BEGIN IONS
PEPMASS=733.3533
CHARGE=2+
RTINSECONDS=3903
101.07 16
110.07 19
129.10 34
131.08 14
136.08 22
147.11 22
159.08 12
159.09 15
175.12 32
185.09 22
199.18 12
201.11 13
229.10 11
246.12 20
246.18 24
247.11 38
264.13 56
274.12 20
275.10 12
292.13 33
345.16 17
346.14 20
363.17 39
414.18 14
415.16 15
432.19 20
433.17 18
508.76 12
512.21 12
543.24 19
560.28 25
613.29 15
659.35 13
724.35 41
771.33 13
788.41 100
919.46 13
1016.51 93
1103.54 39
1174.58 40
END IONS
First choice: QYASPMPTQTDVK
Certainty: confident, 99%
Could also be: none
Elemental formula: C63H100N16O22S
Monoisotopic mass: 1464.6919 Da
Error: +0.1 ppm
Matched intensity: 76%
Backbone bonds with an ion: 7 of 12
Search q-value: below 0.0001
Ion assignments: [(788.41, "y7"), (1016.51, "y9"), (264.13, "a2"), (724.35, "prec-18(2+)"), (1174.58, "y11"), (363.17, "b3"), (1103.54, "y10"), (129.10, "y1-18"), (292.13, "b2"), (246.18, "y2"), (136.08, "Imm-Y"), (185.09, "internal SP"), (147.11, "y1"), (274.12, "b2-18"), (346.14, "b3-17"), (432.19, "b4-18"), (543.24, "internal PTQTD"), (433.17, "b4-17"), (345.16, "b3-18"), (101.07, "a1"), (131.08, "internal AS-28"), (201.11, "internal PM-28"), (919.46, "y8"), (508.76, "y9(2+)"), (159.08, "internal AS"), (275.10, "b2-17"), (229.10, "internal PM")]

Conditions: The study covers Homo sapiens and Mus musculus. The proteins had been digested by trypsin. The experiment used Q Exactive as its mass spectrometer.